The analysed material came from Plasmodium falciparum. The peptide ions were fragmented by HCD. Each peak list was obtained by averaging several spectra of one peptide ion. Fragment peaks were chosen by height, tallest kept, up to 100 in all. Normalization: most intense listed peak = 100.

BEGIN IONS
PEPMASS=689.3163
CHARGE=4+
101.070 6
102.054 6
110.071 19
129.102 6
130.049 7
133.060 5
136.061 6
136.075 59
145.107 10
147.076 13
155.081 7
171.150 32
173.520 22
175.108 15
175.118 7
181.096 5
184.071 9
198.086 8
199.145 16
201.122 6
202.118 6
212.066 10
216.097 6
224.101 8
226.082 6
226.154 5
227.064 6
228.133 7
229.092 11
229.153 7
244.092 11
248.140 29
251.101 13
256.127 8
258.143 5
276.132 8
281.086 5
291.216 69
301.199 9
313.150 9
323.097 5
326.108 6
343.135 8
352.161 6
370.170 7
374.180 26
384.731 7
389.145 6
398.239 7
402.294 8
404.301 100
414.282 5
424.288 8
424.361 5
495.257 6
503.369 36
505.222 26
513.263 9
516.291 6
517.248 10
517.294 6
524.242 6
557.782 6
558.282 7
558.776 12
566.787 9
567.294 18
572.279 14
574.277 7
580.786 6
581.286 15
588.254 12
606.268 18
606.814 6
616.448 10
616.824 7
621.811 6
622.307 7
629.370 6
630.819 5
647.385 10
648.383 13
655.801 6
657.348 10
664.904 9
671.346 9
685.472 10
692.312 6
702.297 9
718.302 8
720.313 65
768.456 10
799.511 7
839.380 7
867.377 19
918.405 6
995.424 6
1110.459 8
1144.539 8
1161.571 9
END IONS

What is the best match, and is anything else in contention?
[iTRAQ4plex]-NDMTNFQDYQNNNNNS[Phospho]LVLK[iTRAQ4plex] (near certain, 98%)

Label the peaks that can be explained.
  101.070 Q immonium
  136.075 Y immonium
  145.107 whole tag
  291.216 y1
  343.135 internal-NNN
  374.180 b2
  404.301 y2
  503.369 y3
  505.222 b3
  588.254 b4-H2O
  606.268 b4
  616.448 y4
  685.472 y5-H3PO4
  692.312 a5
  702.297 b5-H2O
  720.313 b5
  799.511 y6-H3PO4
  839.380 a6
  867.377 b6
  1110.459 b8

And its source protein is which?
Multidrug resistance protein 1 (PF3D7_0523000, Q7K6A5), residues 1189 to 1208.